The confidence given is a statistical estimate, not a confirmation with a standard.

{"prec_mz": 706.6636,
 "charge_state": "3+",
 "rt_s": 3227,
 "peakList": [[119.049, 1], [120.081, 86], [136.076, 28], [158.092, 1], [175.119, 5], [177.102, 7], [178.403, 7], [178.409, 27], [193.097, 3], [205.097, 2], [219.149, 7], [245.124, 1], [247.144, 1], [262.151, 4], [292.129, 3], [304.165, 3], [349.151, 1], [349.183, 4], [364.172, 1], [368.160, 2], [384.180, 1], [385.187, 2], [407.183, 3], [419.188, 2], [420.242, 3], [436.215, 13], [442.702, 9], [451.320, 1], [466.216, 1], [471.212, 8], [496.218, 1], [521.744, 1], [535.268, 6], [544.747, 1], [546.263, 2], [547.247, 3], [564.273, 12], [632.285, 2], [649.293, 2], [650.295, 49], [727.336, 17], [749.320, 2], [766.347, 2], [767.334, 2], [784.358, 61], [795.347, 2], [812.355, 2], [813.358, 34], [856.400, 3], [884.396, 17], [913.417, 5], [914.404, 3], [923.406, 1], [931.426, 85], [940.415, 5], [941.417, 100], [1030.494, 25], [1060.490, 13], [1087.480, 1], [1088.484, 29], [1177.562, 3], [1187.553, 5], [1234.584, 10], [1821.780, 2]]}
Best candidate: (tmtpro)-DDDYAGFVFGYQSSSR
Chance of being right: 0.99
Mods: a TMTpro tag on the N-terminus
Elemental formula: C88[13C]7H133N21[15N]2O32
Precursor mass error: +1.3 ppm
Bond coverage: 15 of 15
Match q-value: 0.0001
Neutral mass: 2116.969 Da
Fragment assignments: 941.42 b6 | 120.08 immonium F | 931.43 y8 | 784.36 y7 | 650.30 b3 | 813.36 b4 | 1088.48 b7 | 136.08 immonium Y | 1030.49 y9 | 884.40 b5 | 727.34 y6 | 1060.49 a7 | 436.22 y4 | 564.27 y5 | 1234.58 y11 | 219.15 int(FV-CO) | 177.10 int(GF-CO) | 535.27 b2 | 175.12 y1 | 1187.55 b8 | 913.42 y8-H2O | 349.18 y3 | 262.15 y2 | 1177.56 y10 | 292.13 int(YQ) | 914.40 y8-NH3 | 547.25 y5-NH3 | 420.24 b1 | 304.17 int(GFV) | 856.40 a5 | 767.33 y7-NH3 | 368.16 int(FGY) | 766.35 y7-H2O | 205.10 int(GF) | 546.26 y5-H2O | 419.19 y4-NH3 | 795.35 b4-H2O | 632.29 b3-H2O | 158.09 y1-NH3 | 349.15 int(GYQ) | 923.41 b6-H2O | 466.22 y8++ | 245.12 y2-NH3 | 364.17 y6++ | 247.14 int(FV) | 496.22 int(FGYQ)

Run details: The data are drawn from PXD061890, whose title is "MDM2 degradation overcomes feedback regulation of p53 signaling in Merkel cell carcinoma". The sample was obtained from Homo sapiens. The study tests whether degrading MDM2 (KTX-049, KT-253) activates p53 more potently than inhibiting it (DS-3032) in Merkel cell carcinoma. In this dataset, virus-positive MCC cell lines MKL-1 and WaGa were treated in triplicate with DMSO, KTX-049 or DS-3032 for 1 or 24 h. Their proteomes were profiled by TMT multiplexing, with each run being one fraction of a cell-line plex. Proteins were subjected to digestion with trypsin. Precursors were fragmented using HCD; instrument: Orbitrap Fusion Lumos.